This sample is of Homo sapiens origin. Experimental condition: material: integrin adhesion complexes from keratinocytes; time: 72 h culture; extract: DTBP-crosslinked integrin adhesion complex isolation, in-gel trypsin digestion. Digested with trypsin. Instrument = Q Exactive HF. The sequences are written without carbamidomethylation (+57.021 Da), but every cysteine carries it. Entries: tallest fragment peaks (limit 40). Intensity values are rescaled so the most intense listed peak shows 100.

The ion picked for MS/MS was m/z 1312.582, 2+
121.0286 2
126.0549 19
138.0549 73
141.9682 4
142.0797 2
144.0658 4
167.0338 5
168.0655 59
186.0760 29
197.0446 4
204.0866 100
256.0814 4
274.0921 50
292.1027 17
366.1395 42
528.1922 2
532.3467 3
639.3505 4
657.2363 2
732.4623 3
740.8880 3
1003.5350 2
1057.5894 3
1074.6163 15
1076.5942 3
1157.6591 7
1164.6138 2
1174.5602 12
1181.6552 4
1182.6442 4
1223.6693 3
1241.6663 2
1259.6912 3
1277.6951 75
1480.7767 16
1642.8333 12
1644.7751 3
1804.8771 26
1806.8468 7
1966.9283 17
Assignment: LN[+1548.5448]DTVGVTKK via the M+1 peak - 0.90
Modifications: an N-glycan of composition HexNAc3Hex4NeuAc1 on N2
Cleavages seen: 2 of 9
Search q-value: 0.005
Taxon: Homo sapiens
Measured neutral mass: 2623.149 Da (M+1 peak)
Identified fragments: 138.05: HexNAc fragment, 144.07: HexNAc fragment, 168.07: HexNAc-2H2O, 186.08: HexNAc-H2O, 204.09: HexNAc, 274.09: NeuAc-H2O, 292.10: NeuAc, 366.14: HexHexNAc, 528.19: Hex2HexNAc, 532.35: y(5), 639.35: Y1^2, 657.24: HexHexNAcNeuAc, 732.46: y(7), 740.89: Y2^2, 1074.62: Y0, 1277.70: Y1, 1480.78: Y2, 1642.83: Y3, 1804.88: Y4, 1966.93: Y5